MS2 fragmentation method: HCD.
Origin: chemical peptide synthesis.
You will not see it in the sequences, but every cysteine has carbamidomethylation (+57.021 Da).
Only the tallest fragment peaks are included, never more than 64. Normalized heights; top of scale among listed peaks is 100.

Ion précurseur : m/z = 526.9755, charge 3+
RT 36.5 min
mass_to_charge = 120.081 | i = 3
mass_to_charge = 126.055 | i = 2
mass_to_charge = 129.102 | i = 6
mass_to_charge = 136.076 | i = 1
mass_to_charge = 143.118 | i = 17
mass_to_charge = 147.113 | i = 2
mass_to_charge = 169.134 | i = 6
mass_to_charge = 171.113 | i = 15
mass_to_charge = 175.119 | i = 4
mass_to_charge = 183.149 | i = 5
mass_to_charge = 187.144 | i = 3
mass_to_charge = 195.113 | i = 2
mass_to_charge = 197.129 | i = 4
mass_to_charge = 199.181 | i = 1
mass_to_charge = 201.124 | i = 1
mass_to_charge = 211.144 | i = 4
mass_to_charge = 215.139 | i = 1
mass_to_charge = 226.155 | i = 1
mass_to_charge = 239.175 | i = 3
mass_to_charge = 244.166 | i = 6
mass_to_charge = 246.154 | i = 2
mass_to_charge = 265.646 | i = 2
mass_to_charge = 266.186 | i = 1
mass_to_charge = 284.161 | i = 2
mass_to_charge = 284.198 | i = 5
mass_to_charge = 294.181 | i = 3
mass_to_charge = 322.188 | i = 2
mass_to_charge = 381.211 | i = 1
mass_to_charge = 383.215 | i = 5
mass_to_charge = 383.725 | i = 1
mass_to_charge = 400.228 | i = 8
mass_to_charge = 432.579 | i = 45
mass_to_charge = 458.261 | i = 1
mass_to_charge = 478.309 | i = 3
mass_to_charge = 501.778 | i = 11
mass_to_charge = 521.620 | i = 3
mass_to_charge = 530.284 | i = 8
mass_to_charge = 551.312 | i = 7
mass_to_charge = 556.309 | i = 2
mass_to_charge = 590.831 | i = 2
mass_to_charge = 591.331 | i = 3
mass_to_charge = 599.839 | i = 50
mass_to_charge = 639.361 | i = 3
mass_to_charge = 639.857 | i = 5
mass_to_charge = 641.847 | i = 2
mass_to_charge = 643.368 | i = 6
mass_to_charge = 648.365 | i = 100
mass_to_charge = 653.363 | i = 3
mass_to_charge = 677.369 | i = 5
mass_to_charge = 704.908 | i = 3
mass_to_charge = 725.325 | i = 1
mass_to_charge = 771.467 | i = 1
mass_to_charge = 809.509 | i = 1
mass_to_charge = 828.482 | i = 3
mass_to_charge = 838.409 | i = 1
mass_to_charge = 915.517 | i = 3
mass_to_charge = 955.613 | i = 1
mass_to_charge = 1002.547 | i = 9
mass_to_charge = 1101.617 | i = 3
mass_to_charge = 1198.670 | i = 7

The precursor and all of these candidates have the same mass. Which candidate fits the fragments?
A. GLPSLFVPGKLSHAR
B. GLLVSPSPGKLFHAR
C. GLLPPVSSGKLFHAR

(C)
The counts of b and y ions that match are 5 for A, 13 for B and 21 for C.

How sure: 0.99
Peak assignments:
y1 +R 175.119
y2 +A 246.154
y3 +H 383.215
y4 +F 530.284
y4++ 265.646
y5 +L 643.368
y5++ 322.188
y6 +K 771.467
y7 +G 828.482
y8 +S 915.517
y8++ 458.261
y9 +S 1002.547
y9++ 501.778
y10 +V 1101.617
y10++ 551.312
y11 +P 1198.670
y11++ 599.839
y12++ +P 648.365
y12+++ 432.579
y13++ +L 704.908
b2 +GL 171.113
b3 +L 284.198
y11-H2O++ 590.831
y11-NH3++ 591.331
y12-H2O++ 639.361
y12-NH3++ 639.857
b3-H2O 266.186
a2 143.118
PV-CO internal 169.134
LP-CO internal 183.149
PP internal 195.113
PV internal 197.129
LP internal 211.144
PVS internal 284.161
PPV internal 294.181
PPVS internal 381.211
PVSSGK internal 556.309
imm. F 120.081